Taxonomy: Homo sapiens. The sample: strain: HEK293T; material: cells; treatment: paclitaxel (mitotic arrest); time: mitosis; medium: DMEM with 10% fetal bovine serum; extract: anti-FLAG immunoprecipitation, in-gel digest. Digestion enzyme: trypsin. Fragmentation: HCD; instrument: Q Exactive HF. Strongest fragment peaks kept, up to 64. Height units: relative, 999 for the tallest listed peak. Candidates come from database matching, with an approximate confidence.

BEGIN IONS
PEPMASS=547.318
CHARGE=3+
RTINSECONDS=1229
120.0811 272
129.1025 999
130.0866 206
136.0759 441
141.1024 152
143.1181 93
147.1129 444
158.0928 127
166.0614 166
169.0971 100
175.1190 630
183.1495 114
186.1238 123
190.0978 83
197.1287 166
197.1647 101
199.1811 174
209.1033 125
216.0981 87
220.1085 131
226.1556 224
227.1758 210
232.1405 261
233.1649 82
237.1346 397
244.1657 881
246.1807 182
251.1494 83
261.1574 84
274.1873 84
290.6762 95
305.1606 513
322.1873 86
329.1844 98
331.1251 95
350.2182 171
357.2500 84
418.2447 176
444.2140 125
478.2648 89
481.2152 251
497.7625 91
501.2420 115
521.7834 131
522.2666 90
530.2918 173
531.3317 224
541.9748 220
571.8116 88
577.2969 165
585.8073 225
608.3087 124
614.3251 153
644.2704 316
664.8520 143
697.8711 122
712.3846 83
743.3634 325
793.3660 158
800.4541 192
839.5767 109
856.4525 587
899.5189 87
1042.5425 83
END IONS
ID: K[Carbamidomethyl]IDQKAVDSQILPK
Assignment confidence: 40%
Alternative assignments: [Carbamidomethyl]-KIDQKAVDSQILPK (30%)
Fragment assignments, assuming the first: y1-H2O = 129.1025; y1-NH3 = 130.0866; b2-H2O²⁺ = 141.1024; y1 = 147.1129; y2-H2O = 226.1556; y2 = 244.1657; int SQI = 329.1844; int DSQ = 331.1251; y3 = 357.2500; b8²⁺ = 478.2648; b9²⁺ = 521.7834; b10-NH3²⁺ = 577.2969; b10²⁺ = 585.8073; y7 = 800.4541; y8 = 899.5189; b9 = 1042.5425